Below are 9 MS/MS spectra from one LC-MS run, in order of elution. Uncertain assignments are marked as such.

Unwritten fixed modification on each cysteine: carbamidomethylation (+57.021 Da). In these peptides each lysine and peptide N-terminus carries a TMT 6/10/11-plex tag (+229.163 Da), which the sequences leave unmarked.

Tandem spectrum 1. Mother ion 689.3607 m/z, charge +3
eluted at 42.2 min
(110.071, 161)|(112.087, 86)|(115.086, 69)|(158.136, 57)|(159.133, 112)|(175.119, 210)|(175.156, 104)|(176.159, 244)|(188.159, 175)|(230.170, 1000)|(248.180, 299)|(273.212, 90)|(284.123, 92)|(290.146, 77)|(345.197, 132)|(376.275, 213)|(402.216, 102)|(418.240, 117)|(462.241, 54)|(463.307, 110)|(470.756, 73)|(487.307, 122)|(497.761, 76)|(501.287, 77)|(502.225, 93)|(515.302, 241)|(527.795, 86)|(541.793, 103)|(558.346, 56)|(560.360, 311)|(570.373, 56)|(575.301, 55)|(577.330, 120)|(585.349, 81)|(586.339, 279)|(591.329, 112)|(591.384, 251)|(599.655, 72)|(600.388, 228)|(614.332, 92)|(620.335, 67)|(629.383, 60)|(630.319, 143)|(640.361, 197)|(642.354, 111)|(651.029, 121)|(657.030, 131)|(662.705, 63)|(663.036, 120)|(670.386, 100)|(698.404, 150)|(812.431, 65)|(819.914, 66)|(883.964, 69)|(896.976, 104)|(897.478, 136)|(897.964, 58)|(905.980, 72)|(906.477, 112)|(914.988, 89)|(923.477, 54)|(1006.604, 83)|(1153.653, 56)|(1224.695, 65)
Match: AAERPGEAAVASS[Phospho]PSK (confidence 85%); or AAERPGEAAVAS[Phospho]SPSK (confidence 10%)
Peak annotations (best match): 230.170 -> cleaved tag, 560.360 -> y3, 376.275 -> y1, 640.361 -> b4-NH3, 591.329 -> b10(2+), 463.307 -> y2, 541.793 -> b9(2+), 273.212 -> a1, 112.087 -> imm(R-NH3), 501.287 -> b3, 497.761 -> b8-NH3(2+), 470.756 -> b7(2+), 629.383 -> y4-H3PO4, 923.477 -> b7-NH3, 462.241 -> b7-NH3(2+)

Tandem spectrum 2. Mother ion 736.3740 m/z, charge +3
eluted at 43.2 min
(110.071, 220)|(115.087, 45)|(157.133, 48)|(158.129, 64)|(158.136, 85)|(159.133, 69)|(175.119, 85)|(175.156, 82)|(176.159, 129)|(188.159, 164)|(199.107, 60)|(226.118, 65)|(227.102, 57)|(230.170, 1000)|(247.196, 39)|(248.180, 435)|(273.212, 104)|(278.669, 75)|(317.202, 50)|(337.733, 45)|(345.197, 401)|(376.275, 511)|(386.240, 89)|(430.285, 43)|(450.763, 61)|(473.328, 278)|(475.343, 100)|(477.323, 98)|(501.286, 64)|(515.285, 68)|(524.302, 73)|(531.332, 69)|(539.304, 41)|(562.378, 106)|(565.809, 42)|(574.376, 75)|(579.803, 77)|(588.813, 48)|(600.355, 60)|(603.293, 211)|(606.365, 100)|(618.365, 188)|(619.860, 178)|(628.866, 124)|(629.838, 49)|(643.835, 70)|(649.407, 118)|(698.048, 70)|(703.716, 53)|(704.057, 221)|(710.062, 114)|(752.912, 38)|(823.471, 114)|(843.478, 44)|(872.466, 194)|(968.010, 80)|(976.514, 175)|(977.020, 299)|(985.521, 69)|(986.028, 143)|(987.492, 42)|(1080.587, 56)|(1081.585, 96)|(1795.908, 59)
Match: DKS[Phospho]EEEQSSSSVK (confidence 99%)
Peak annotations: 230.170 -> cleaved tag, 376.275 -> y1, 345.197 -> b1, 649.407 -> y4, 823.471 -> y6, 562.378 -> y3, 475.343 -> y2, 386.240 -> b3-H3PO4(2+), 579.803 -> b6-H3PO4(2+), 643.835 -> b7-H3PO4(2+), 515.285 -> b5-H3PO4(2+), 450.763 -> b4-H3PO4(2+), 703.716 -> prec-H3PO4(3+), 317.202 -> a1

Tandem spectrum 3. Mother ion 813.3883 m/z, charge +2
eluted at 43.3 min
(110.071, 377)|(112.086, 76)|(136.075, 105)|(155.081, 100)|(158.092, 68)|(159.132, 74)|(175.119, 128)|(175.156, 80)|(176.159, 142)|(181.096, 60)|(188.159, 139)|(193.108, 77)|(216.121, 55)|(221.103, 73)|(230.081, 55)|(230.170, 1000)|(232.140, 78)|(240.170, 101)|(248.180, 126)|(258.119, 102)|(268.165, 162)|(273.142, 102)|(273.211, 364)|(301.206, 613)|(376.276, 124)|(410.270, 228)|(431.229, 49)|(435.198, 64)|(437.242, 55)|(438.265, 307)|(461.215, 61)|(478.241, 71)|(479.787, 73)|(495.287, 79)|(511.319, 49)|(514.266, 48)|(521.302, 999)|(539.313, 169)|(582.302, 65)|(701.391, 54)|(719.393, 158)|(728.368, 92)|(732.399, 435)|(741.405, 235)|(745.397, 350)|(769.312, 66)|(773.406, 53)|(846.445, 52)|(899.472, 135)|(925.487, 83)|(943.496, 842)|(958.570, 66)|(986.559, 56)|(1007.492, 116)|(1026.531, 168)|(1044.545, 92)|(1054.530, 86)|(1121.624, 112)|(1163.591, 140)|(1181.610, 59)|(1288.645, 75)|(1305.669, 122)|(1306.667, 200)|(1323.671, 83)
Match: AHT[Phospho]PTPGIYM[Oxidation]GR (confidence 30%); or AHTPT[Phospho]PGIYM[Oxidation]GR (confidence 20%)
Peak annotations (best match): 230.170 -> cleaved tag, 521.302 -> b3-H3PO4, 943.496 -> y9-CH4SO, 301.206 -> b1, 110.071 -> imm(H), 273.211 -> a1, 745.397 -> y7-CH4SO, 438.265 -> b2, 410.270 -> a2, 268.165 -> int(PGI), 175.119 -> y1, 1007.492 -> y9, 136.075 -> imm(Y), 232.140 -> y2, 112.086 -> imm(R-NH3), 478.241 -> y4-CH4SO, 158.092 -> y1-NH3, 986.559 -> b8-H3PO4, 437.242 -> b7-H3PO4(2+), 846.445 -> y8-CH4SO, 431.229 -> int(PGIY)

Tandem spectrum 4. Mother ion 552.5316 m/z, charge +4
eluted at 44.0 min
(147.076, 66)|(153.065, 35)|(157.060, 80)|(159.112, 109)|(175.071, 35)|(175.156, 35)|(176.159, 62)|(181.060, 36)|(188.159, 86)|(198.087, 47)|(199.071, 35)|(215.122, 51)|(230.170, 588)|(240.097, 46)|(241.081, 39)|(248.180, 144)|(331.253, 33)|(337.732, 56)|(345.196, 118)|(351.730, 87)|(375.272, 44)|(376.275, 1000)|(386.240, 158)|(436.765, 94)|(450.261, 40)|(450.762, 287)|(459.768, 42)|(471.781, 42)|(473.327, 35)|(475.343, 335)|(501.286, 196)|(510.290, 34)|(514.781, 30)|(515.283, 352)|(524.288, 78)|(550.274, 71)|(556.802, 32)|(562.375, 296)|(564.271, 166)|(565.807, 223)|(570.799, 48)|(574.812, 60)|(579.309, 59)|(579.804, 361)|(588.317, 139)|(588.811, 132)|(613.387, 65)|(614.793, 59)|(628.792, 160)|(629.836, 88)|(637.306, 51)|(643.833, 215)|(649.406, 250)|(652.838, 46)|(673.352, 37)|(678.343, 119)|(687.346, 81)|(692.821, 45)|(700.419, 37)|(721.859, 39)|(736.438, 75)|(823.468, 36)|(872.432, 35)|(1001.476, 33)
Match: DKS[Phospho]EEEQSSSSVK (confidence 99%)
Peak annotations: 376.275 -> y1, 230.170 -> cleaved tag, 579.804 -> b6-H3PO4(2+), 515.283 -> b5-H3PO4(2+), 475.343 -> y2, 562.375 -> y3, 450.762 -> b4-H3PO4(2+), 649.406 -> y4, 643.833 -> b7-H3PO4(2+), 564.271 -> b5(2+), 628.792 -> b6(2+), 386.240 -> b3-H3PO4(2+), 345.196 -> b1, 351.730 -> b2(2+), 687.346 -> b8-H3PO4(2+), 157.060 -> int(SS-H2O), 736.438 -> y5, 147.076 -> int(SS-CO), 692.821 -> b7(2+), 823.468 -> y6, 175.071 -> int(SS)

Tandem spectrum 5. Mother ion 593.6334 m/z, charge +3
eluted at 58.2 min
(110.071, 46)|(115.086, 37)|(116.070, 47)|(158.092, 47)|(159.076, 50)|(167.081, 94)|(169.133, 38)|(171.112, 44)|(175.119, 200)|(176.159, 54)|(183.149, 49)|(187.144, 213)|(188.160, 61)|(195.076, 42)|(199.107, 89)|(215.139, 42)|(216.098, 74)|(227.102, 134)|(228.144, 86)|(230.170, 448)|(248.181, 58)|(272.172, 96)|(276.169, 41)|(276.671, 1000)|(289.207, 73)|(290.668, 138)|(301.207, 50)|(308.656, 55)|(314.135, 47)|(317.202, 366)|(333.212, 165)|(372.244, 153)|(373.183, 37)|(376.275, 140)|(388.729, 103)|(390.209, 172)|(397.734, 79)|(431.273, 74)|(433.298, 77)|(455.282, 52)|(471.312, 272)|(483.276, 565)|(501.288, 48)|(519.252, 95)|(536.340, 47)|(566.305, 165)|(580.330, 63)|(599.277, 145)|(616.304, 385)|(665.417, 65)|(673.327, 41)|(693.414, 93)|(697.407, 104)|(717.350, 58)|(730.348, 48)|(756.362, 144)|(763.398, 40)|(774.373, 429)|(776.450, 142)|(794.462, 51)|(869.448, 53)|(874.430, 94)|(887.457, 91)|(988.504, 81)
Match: SPS[Phospho]PLTIGTPESQR (confidence 98%)
Peak annotations: 483.276 -> b3-H3PO4, 230.170 -> cleaved tag, 774.373 -> y7, 616.304 -> y5, 317.202 -> b1, 187.144 -> int(LT-CO), 175.119 -> y1, 390.209 -> y3, 599.277 -> y5-NH3, 756.362 -> y7-H2O, 227.102 -> int(PE), 519.252 -> y4, 874.430 -> b6-H2O, 693.414 -> b5-H3PO4, 887.457 -> y8, 199.107 -> int(TP), 988.504 -> y9, 216.098 -> int(SQ), 289.207 -> a1, 580.330 -> b4-H3PO4, 717.350 -> y6, 308.656 -> y5(2+), 869.448 -> y8-H2O, 794.462 -> b6-H3PO4, 159.076 -> int(GT), 314.135 -> int(PES), 158.092 -> y1-NH3, 171.112 -> int(IG), 215.139 -> int(LT), 373.183 -> y3-NH3

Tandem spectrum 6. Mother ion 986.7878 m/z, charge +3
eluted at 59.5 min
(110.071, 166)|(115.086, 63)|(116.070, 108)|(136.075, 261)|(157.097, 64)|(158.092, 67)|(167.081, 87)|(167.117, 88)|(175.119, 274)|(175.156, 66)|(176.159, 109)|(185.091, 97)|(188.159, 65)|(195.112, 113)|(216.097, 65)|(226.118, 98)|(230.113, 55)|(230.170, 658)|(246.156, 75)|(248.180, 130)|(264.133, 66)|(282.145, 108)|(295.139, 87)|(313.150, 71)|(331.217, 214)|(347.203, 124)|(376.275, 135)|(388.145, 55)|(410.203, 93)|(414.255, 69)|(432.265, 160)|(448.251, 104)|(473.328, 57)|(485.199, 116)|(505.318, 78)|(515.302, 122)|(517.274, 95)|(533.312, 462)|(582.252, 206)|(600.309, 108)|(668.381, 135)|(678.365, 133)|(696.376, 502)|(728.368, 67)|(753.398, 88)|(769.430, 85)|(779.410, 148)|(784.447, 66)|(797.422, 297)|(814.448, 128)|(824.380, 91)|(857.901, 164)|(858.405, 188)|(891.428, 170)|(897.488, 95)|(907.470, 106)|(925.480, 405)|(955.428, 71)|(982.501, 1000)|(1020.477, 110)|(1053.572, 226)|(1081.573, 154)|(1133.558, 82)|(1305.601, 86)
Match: TTTYTQGVPPSQGDLEYQM[Oxidation]S[Phospho]TTAR via the M+1 peak (confidence 90%); or TTTYTQGVPPSQGDLEYQM[Oxidation]ST[Phospho]TAR via the M+1 peak (confidence 5%)
Peak annotations (best match): 982.501 -> b7, 230.170 -> cleaved tag, 696.376 -> b4, 533.312 -> b3, 925.480 -> b6, 797.422 -> b5, 175.119 -> y1, 136.075 -> imm(Y), 1053.572 -> a8, 331.217 -> b1, 582.252 -> int(PPSQGD), 432.265 -> b2, 1081.573 -> b8, 779.410 -> b5-H2O, 668.381 -> a4, 678.365 -> b4-H2O, 347.203 -> y3, 515.302 -> b3-H2O, 485.199 -> int(PSQGD), 195.112 -> int(PP), 282.145 -> int(PPS), 907.470 -> b6-H2O, 448.251 -> y4, 185.091 -> int(PS), 517.274 -> y5-H3PO4, 897.488 -> a6, 410.203 -> int(PPSQ), 167.117 -> int(PP-CO), 167.081 -> int(PS-H2O), 295.139 -> int(PSQ-H2O), 769.430 -> a5, 505.318 -> a3, 246.156 -> y2, 955.428 -> y8-H3PO4, 313.150 -> int(PSQ), 414.255 -> b2-H2O, 158.092 -> y1-NH3, 264.133 -> int(PPS-H2O), 216.097 -> int(SQ), 157.097 -> int(GV), 230.113 -> int(TQ), 388.145 -> int(SQGD)

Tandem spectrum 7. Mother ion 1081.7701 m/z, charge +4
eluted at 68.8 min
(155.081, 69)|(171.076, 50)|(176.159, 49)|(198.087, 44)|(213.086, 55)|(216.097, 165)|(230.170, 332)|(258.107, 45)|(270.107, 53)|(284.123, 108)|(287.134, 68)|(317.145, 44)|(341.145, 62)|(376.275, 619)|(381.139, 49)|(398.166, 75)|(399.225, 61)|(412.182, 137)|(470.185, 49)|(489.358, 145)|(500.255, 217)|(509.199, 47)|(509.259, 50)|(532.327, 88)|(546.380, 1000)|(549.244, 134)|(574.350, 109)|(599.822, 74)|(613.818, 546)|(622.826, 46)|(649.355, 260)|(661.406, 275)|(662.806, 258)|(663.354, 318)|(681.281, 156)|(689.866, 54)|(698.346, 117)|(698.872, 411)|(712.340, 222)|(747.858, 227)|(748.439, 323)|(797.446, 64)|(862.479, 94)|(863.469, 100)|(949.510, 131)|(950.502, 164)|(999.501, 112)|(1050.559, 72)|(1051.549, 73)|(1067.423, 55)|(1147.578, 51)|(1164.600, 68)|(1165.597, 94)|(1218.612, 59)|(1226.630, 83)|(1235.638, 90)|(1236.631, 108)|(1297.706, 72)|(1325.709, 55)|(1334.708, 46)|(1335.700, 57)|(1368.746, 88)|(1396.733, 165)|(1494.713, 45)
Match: STRPGS[Phospho]SDINVAPGEQGPDQEETNTLVANTSNSN[Deamidated]GLK (confidence 90%)
Peak annotations: 546.380 -> y3, 376.275 -> y1, 613.818 -> b10-H3PO4(2+), 698.872 -> b12-H3PO4(2+), 230.170 -> cleaved tag, 748.439 -> y5, 663.354 -> b11-H3PO4(2+), 661.406 -> y4, 662.806 -> b10(2+), 747.858 -> b12(2+), 712.340 -> b11(2+), 500.255 -> b8-H3PO4(2+), 1396.733 -> b12-H3PO4, 216.097 -> int(TN), 489.358 -> y2, 412.182 -> int(PGEQ), 549.244 -> b8(2+), 949.510 -> y7, 999.501 -> b8-H3PO4, 574.350 -> b3, 284.123 -> int(PGE), 1236.631 -> y10 13C, 862.479 -> y6, 1165.597 -> y9 13C, 1235.638 -> y10, 1226.630 -> b10-H3PO4, 398.166 -> int(QGPD), 1050.559 -> y8, 155.081 -> int(PG), 1164.600 -> y9, 287.134 -> int(ANT), 797.446 -> b6-H3PO4, 341.145 -> int(PDQ), 399.225 -> b6-H3PO4(2+), 1218.612 -> y10-NH3, 1335.700 -> y11 13C, 213.086 -> int(PD), 270.107 -> int(GPD), 1147.578 -> y9-NH3, 470.185 -> int(PDQE), 1334.708 -> y11, 1494.713 -> b12, 258.107 -> int(EQ), 198.087 -> int(TN-H2O), 317.145 -> int(TNT)

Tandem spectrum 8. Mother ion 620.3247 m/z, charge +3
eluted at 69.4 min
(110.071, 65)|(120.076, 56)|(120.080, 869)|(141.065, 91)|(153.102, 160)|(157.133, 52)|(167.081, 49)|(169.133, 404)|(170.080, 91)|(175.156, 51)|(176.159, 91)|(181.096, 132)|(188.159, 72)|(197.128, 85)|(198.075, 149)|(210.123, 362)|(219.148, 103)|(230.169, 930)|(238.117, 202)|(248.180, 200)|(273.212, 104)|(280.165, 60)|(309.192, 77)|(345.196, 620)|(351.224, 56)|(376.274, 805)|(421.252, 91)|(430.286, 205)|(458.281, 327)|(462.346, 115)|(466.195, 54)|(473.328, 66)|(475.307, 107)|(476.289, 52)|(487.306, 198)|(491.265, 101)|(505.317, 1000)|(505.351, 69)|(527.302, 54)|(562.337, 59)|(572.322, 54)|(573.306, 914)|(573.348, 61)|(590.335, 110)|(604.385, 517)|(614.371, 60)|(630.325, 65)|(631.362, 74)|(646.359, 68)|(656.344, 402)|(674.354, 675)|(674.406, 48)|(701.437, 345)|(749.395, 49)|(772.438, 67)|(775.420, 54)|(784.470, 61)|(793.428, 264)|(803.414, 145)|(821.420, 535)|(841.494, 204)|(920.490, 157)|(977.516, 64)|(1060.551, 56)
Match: DIN[Deamidated]T[Phospho]FVGTPVEK (confidence 80%)
Peak annotations: 505.317 -> y2, 230.169 -> cleaved tag, 573.306 -> b3, 120.080 -> imm(F), 376.274 -> y1, 345.196 -> b1, 604.385 -> y3, 169.133 -> int(PV-CO), 656.344 -> b4-H3PO4, 701.437 -> y4, 458.281 -> b2, 430.286 -> a2, 841.494 -> y6-H2O, 487.306 -> y2-H2O, 803.414 -> b5-H3PO4, 421.252 -> y6-H2O(2+), 197.128 -> int(PV), 784.470 -> y5-H2O, 351.224 -> y4(2+), 1060.551 -> b8-H3PO4

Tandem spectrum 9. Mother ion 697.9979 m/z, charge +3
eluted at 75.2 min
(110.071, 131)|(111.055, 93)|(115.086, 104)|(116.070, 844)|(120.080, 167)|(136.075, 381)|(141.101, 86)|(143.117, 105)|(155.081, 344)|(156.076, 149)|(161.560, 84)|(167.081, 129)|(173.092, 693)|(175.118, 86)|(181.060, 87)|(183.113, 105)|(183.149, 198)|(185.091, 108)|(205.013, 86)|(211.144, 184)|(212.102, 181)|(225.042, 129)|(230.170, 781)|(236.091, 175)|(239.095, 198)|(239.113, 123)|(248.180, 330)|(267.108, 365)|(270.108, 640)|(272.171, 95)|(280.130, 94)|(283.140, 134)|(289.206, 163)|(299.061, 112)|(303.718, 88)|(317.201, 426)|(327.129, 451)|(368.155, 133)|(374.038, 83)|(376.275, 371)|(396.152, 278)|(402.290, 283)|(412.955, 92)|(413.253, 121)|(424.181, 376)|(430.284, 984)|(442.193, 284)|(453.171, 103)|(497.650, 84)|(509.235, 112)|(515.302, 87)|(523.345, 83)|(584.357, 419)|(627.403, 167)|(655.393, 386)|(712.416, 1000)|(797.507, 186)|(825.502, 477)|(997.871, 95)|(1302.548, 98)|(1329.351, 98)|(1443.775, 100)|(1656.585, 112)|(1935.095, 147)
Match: SLPGAGLSS[Phospho]QELSGGPGDGP (confidence 45%); or SLPGAGLS[Phospho]SQELSGGPGDGP (confidence 40%)
Peak annotations (best match): 712.416 -> b6, 430.284 -> b2, 116.070 -> y1, 230.170 -> cleaved tag, 173.092 -> y2, 270.108 -> y3-H2O, 825.502 -> b7, 327.129 -> y4-H2O, 317.201 -> b1, 584.357 -> b4, 655.393 -> b5, 424.181 -> y5-H2O, 155.081 -> y2-H2O, 442.193 -> y5, 402.290 -> a2, 183.149 -> int(LP-CO), 797.507 -> a7, 211.144 -> int(LP), 212.102 -> int(GGP), 627.403 -> a5, 289.206 -> a1, 283.140 -> int(PGAG)

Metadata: In terms of species, the sample is from Homo sapiens. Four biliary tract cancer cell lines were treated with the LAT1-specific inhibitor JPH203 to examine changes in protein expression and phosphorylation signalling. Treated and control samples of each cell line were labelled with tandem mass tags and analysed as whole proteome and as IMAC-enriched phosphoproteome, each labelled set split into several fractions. Sample details: strain: KKU-100; material: biliary tract cancer cells; extract: IMAC phosphopeptide enrichment. Proteins were digested with trypsin. The mass spectrometer was Q Exactive.